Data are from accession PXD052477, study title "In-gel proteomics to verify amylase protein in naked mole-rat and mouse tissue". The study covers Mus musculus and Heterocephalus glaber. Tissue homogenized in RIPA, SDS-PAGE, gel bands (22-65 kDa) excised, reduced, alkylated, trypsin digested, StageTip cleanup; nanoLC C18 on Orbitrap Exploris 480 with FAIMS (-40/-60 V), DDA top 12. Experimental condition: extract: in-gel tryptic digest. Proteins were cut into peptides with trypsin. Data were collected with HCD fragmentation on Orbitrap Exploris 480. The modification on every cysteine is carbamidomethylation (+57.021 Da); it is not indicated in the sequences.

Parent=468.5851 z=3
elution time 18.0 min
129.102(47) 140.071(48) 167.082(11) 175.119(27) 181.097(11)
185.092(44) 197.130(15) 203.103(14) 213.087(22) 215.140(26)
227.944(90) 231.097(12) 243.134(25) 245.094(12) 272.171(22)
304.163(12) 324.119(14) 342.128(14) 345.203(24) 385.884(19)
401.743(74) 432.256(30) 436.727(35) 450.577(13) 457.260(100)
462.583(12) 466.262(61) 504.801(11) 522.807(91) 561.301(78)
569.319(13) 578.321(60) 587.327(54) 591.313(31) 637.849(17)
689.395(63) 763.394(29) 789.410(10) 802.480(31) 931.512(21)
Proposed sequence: ETELELKEKER, very high, 99%
Modified residues: none | Mass error: +2.2 ppm | Explained intensity: 65% | Backbone bonds with an ion: 10 of 10 | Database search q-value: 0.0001 | Order not shown by the fragments: none
Annotated peaks:
y1: 175.119
a2: 203.103
b2-H2O: 213.087
int(EL-CO): 215.140
b2: 231.097
int(EL): 243.134
y2: 304.163
b3-H2O: 342.128
y5^2+: 345.203
y6^2+: 401.743
y3: 432.256
y7-H2O^2+: 457.260
precursor-H2O^3+: 462.583
y7^2+: 466.262
y8^2+: 522.807
y4: 561.301
y9-H2O^2+: 578.321
y9^2+: 587.327
y10^2+: 637.849
y5: 689.395
y6: 802.480
y7: 931.512